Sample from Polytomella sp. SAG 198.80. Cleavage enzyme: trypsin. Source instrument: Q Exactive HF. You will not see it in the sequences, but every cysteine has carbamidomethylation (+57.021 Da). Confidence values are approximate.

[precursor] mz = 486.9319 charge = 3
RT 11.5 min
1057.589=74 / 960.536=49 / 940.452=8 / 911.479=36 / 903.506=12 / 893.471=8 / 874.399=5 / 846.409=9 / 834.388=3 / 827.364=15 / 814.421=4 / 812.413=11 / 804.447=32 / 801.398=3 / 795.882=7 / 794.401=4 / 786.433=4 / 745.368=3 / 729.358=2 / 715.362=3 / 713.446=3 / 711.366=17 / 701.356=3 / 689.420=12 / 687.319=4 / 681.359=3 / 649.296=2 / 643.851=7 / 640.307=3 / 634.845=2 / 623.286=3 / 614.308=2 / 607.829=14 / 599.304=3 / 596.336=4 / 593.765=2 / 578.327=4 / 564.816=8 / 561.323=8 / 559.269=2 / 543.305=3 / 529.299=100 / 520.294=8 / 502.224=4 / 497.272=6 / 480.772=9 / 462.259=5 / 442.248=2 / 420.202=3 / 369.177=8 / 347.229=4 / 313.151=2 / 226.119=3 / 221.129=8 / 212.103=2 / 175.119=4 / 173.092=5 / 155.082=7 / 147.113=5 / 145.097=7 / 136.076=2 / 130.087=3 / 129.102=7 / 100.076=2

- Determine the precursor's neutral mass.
  The neutral mass is 1457.774 Da, from (m/z − 1.00728) × 3.

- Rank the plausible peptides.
  ATASAPGVDKVDTVK
Estimated confidence: 99%

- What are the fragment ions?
  m/z 529.299: y10^2
m/z 1057.589: y10
m/z 960.536: y9
m/z 804.447: y7
m/z 689.420: y6
m/z 480.772: y9^2
m/z 520.294: y10-H2O^2
m/z 564.816: y11^2
m/z 369.177: int(PGVD)
m/z 561.323: y5
m/z 155.082: b2-H2O
m/z 129.102: y1-H2O
m/z 145.097: a2
m/z 643.851: y13^2
m/z 497.272: int(PGVDK)
m/z 462.259: y4
m/z 173.092: b2
m/z 147.113: y1
m/z 347.229: y3
m/z 596.336: int(PGVDKV)
m/z 786.433: y7-H2O
m/z 226.119: b3-H2O
m/z 130.087: y1-NH3
m/z 634.845: y13-H2O^2
m/z 313.151: b4-H2O

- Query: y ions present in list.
  y1, y3, y4, y5, y6, y7, y9, y10, y11 and y13.

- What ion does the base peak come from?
  The ion observed at m/z 529.299 is y10^2. It represents the last 10 residues (PGVDKVDTVK), charge 2+.

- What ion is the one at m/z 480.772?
  m/z 480.772 represents y9^2, namely the last 9 residues (GVDKVDTVK), charge 2+.